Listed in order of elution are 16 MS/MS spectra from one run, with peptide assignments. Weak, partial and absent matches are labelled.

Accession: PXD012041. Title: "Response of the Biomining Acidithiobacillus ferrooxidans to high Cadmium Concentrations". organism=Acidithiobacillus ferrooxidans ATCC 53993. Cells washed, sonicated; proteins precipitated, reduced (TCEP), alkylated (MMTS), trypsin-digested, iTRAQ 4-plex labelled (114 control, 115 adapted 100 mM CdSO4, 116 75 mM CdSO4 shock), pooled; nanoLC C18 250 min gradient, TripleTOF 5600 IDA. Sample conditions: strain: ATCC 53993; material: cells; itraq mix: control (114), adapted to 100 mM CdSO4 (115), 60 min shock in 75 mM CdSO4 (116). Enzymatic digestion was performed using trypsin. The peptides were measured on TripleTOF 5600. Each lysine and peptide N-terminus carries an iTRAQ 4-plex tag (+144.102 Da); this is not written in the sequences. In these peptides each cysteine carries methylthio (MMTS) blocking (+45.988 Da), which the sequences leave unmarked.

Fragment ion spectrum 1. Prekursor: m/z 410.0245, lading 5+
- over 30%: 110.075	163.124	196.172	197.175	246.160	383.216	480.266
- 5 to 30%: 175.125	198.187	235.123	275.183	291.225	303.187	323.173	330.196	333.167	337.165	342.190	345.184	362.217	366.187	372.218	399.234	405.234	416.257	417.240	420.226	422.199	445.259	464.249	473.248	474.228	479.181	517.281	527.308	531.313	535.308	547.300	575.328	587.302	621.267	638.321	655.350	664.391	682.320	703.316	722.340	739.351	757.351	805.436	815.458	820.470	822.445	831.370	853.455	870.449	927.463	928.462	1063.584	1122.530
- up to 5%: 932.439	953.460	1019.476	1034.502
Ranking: unassigned

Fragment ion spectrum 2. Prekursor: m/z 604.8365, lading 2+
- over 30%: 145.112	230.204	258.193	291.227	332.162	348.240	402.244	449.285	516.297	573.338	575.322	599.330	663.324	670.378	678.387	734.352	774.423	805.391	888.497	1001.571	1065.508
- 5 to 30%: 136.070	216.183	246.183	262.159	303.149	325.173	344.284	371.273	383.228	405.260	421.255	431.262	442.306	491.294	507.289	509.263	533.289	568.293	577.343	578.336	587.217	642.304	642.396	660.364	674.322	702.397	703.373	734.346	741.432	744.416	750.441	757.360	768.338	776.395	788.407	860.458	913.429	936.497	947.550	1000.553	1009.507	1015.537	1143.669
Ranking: no confident match

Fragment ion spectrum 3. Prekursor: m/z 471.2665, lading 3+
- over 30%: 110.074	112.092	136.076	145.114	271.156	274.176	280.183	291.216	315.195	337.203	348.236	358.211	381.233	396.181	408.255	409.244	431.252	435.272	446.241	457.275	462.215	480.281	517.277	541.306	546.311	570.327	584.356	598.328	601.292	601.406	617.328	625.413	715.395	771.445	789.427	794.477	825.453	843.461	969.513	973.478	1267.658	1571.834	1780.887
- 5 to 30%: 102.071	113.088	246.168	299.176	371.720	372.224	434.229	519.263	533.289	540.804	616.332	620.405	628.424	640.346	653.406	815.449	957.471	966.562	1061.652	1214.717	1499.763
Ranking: unassigned

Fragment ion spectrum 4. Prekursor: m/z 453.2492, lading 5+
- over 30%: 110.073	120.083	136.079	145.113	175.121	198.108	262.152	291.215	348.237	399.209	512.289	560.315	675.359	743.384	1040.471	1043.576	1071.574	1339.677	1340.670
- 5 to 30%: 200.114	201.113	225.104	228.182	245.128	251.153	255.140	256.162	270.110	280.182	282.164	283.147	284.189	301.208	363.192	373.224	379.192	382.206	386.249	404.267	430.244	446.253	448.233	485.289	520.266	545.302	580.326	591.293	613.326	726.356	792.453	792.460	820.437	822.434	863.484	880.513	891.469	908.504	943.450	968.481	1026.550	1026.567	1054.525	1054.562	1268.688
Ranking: unidentified

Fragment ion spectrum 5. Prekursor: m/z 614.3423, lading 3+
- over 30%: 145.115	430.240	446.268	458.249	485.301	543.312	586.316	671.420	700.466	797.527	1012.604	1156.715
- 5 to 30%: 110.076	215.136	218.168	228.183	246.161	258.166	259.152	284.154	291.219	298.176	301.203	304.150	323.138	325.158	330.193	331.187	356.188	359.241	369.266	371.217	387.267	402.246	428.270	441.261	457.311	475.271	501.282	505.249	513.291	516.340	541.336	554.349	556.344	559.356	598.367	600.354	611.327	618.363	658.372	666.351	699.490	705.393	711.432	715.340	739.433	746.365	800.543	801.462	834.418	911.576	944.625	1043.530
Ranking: {"NAQQESNQPSLIIVR": "fair"}
Ion assignments: 387.27 y3, 700.47 y6, 797.53 y7, 259.15 b1, 330.19 b2, 458.25 b3, 586.32 b4, 715.34 b5

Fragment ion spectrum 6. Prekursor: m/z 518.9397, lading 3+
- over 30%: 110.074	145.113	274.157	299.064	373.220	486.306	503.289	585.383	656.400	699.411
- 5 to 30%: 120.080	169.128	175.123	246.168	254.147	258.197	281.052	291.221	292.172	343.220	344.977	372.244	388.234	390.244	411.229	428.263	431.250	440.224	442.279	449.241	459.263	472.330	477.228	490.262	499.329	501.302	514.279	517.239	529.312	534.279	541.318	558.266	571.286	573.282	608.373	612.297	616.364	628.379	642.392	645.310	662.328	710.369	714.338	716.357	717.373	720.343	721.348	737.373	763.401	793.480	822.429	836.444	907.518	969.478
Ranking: unidentified

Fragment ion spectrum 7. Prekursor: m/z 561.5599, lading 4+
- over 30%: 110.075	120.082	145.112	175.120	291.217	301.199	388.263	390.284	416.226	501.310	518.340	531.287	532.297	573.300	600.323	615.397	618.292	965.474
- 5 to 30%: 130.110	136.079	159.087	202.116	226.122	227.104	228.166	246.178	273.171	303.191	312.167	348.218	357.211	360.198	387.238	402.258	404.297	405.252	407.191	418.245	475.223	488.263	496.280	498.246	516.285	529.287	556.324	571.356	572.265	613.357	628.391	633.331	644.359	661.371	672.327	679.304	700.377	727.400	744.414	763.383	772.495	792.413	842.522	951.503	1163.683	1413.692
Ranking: unassigned

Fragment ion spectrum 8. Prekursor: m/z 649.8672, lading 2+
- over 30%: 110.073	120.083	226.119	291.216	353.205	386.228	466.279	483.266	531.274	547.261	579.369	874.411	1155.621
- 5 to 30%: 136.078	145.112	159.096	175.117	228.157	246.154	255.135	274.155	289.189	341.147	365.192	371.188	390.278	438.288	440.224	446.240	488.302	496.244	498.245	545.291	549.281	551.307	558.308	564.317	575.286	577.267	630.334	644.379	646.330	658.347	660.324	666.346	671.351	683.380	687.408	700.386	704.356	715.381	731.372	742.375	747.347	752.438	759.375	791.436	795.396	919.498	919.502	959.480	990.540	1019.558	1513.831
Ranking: unknown

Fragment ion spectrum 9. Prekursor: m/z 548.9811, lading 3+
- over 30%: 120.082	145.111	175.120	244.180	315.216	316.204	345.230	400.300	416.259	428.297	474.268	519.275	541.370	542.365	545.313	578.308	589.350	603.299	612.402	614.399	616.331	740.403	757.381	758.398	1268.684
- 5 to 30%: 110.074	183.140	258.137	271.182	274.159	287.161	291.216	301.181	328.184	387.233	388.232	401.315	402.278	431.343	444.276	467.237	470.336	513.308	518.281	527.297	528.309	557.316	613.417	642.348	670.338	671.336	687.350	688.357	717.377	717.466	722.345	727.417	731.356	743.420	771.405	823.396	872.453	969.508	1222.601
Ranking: no reliable match

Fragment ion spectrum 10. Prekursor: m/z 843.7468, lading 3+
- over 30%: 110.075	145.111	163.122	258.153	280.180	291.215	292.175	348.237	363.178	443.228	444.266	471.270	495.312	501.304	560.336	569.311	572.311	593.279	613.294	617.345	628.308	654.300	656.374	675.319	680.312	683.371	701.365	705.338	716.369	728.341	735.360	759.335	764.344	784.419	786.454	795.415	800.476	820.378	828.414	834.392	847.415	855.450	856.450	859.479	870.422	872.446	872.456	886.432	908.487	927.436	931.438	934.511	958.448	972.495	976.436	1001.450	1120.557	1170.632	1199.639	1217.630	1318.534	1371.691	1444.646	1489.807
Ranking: not identified

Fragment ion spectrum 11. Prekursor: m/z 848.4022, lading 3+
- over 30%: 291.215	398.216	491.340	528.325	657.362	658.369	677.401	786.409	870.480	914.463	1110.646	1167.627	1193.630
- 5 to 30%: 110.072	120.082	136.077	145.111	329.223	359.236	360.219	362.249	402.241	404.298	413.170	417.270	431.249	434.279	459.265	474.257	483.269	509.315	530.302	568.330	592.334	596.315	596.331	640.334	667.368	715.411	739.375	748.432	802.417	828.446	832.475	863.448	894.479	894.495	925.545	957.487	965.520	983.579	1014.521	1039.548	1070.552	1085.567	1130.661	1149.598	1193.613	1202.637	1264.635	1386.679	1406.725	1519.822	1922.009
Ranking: no confident match

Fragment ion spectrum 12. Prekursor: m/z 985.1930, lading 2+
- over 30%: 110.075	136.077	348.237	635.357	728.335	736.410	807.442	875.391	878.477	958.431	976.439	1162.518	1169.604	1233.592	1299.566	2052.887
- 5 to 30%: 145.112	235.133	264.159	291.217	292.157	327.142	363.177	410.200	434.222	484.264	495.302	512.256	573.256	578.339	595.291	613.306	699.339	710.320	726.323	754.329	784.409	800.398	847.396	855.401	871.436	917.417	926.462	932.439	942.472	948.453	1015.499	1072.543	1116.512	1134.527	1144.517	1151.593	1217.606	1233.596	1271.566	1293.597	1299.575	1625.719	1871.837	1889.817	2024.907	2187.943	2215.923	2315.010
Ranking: unassigned

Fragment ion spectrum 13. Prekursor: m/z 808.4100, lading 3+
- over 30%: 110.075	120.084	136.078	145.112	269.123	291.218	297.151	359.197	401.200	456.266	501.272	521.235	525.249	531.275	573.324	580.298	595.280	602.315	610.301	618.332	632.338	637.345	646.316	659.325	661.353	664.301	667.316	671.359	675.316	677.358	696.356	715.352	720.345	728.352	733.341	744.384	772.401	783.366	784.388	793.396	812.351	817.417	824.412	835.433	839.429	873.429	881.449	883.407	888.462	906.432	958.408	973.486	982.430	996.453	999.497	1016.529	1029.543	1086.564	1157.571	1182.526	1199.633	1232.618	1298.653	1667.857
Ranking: {"NYVAETVALIRM[Oxidation]GYEPPSPR": "speculative", "IM[Oxidation]DGSFANQVLAQIHLYGER via the M+1 peak": "speculative"}
Another sequence also explains some of the peaks.
Ion assignments (best match): 359.20 y3, 456.27 y4, 525.25 y9(2+), 136.08 imm. Y

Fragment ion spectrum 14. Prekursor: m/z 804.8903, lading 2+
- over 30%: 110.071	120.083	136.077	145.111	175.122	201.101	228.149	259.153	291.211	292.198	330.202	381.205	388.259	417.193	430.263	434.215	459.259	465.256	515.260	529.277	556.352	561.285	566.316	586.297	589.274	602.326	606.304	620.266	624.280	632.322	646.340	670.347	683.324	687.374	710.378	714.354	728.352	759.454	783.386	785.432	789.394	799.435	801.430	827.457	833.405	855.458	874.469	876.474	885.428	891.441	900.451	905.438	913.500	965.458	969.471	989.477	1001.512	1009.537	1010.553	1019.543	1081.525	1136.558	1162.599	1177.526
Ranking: unassigned

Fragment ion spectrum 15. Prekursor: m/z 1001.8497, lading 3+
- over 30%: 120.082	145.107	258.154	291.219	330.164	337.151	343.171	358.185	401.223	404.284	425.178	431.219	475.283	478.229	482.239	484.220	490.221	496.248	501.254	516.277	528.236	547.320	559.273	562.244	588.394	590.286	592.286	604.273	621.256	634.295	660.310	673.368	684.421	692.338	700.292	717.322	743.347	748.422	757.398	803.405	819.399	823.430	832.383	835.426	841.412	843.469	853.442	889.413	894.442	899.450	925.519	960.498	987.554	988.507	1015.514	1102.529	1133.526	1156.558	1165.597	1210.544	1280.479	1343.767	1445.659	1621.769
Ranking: no reliable match

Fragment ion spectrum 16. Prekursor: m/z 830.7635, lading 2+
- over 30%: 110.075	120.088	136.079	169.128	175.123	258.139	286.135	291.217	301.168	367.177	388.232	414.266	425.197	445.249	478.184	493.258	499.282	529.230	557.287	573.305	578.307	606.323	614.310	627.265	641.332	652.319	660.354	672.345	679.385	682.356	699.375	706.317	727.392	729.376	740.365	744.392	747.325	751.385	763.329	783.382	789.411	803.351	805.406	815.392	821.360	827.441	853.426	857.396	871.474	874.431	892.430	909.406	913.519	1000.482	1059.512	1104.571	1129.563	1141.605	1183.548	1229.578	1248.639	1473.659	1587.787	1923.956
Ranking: no confident match